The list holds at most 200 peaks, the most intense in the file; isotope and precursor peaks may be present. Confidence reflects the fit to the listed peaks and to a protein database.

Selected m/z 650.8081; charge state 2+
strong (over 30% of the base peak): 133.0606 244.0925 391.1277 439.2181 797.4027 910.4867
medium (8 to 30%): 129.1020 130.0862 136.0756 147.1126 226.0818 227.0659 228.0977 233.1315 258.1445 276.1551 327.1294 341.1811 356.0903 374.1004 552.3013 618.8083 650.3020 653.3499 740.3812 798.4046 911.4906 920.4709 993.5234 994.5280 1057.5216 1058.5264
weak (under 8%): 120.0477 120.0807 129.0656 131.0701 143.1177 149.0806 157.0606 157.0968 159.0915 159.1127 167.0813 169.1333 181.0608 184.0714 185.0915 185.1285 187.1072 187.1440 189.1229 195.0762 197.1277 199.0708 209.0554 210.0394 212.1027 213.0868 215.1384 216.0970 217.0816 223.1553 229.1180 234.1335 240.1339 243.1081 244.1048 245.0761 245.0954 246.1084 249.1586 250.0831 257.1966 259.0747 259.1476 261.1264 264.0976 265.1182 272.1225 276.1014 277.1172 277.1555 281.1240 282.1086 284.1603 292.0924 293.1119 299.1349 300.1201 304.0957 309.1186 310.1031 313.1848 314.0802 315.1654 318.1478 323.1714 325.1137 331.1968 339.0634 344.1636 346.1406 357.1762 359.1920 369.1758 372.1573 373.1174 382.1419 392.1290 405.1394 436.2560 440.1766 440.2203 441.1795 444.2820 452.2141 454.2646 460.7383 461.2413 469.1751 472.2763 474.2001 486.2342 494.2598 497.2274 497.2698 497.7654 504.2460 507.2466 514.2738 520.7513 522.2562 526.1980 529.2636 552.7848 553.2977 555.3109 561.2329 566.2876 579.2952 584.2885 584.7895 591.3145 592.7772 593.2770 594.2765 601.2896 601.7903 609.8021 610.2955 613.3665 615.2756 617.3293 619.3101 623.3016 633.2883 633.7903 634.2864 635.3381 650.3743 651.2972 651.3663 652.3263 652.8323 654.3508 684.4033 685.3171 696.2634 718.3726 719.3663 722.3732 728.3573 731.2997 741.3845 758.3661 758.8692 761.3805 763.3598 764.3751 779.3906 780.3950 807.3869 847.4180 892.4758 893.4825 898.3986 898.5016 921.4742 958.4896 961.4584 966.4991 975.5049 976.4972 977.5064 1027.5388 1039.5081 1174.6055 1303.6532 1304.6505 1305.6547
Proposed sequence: DQM[+15.9949]LGSTLYEK (prob. 99%)
Modified residues: oxidation on M3
Calculated mass: 1299.6017 Da
Precursor mass error: -0.0 ppm
Intensity explained: 65%
Precursor neutral mass: 1299.602 Da
Order not fixed by the main ion series: D1-Q2
Fragment annotation: 129.1020 -> y1-H2O, 130.0862 -> y1-NH3, 136.0756 -> immonium Y, 147.1126 -> y1, 187.1440 -> TL-CO internal, 197.1277 -> TL-H2O internal, 215.1384 -> TL internal, 216.0970 -> a2, 226.0818 -> b2-H2O, 227.0659 -> b2-NH3, 228.0977 -> GST-H2O internal, 233.1315 -> M[+15.9949]L-CO internal, 234.1335 -> M[+15.9949]L-CO internal 13C, 244.0925 -> b2, 245.0954 -> b2 13C, 246.1084 -> GST internal, 249.1586 -> LY-CO internal, 258.1445 -> y2-H2O, 259.1476 -> y2-H2O 13C, 261.1264 -> M[+15.9949]L internal, 265.1182 -> YE-CO internal, 276.1014 -> QM[+15.9949] internal, 276.1551 -> y2, 277.1555 -> LY internal, 293.1119 -> YE internal, 318.1478 -> M[+15.9949]LG internal, 327.1294 -> b3-CH4SO, 359.1920 -> LGST internal, 373.1174 -> b3-H2O, 374.1004 -> b3-NH3, 391.1277 -> b3, 392.1290 -> b3 13C, 439.2181 -> y3, 440.2203 -> y3 13C, 507.2466 -> TLYE internal, 520.7513 -> y9-NH3++, 529.2636 -> y9++, 552.3013 -> y4, 561.2329 -> b5, 584.2885 -> y10-H2O++, 584.7895 -> y10-H2O++ 13C, 618.8083 -> p-CH4SO++, 619.3101 -> p-CH4SO++ 13C, 635.3381 -> y5-H2O, 653.3499 -> y5, 654.3508 -> y5 13C, 685.3171 -> b7-CH4SO, 722.3732 -> y6-H2O, 731.2997 -> b7-H2O, 740.3812 -> y6, 741.3845 -> y6 13C, 779.3906 -> y7-H2O, 780.3950 -> y7-H2O 13C, 797.4027 -> y7, 798.4046 -> y7 13C, 892.4758 -> y8-H2O, 893.4825 -> y8-H2O 13C, 910.4867 -> y8, 911.4906 -> y8 13C, 961.4584 -> b9-CH4SO, 993.5234 -> y9-CH4SO, 994.5280 -> y9-CH4SO 13C, 1039.5081 -> y9-H2O, 1057.5216 -> y9, 1058.5264 -> y9 13C

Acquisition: The biological material was derived from Marchantia polymorpha. Digestion was done with trypsin. The instrument was Orbitrap Exploris 480, and the fragmentation method was HCD.